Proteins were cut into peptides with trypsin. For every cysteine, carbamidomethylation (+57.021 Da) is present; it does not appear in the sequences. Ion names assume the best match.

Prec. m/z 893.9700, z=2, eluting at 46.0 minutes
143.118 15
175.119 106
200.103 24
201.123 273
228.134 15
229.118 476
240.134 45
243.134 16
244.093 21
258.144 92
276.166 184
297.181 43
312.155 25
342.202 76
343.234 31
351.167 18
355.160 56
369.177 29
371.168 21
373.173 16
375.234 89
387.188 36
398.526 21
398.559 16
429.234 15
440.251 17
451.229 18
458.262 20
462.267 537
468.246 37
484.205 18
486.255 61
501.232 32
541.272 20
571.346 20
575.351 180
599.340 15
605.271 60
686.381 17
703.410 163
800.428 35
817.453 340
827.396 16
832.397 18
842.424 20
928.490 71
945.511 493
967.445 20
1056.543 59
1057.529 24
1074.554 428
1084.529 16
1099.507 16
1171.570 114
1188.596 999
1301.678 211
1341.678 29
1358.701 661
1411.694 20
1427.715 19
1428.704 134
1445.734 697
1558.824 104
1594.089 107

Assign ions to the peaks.
175.119 [y1+], 201.123 [a2+], 228.134 [internal LN], 229.118 [b2+], 240.134 [internal ISG-H2O], 243.134 [internal EI], 244.093 [internal NE], 258.144 [internal ISG], 276.166 [y2+], 342.202 [b3+], 371.168 [internal QNQ], 375.234 [y3+], 387.188 [internal EISG], 429.234 [b4+], 458.262 [a5+], 462.267 [y4+], 468.246 [b5-H2O+], 486.255 [b5+], 571.346 [a6+], 575.351 [y5+], 599.340 [b6+], 686.381 [y6-NH3+], 703.410 [y6+], 800.428 [y7-NH3+], 817.453 [y7+], 842.424 [b8+], 928.490 [y8-NH3+], 945.511 [y8+], 1056.543 [y9-H2O+], 1057.529 [y9-NH3+], 1074.554 [y9+], 1084.529 [b10+], 1171.570 [y10-NH3+], 1188.596 [y10+], 1301.678 [y11+], 1341.678 [y12-NH3+], 1358.701 [y12+], 1427.715 [y13-H2O+], 1428.704 [y13-NH3+], 1445.734 [y13+], 1558.824 [y14+]

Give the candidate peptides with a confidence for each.
1) VEISGLNEQNQISVTR - 99%

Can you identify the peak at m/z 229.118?
Assignment for m/z 229.118: b2+, i.e. the first 2 residues (VE), charge 1+.

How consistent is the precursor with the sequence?
With a calculated m/z of 893.9683, the error comes to +1.9 ppm.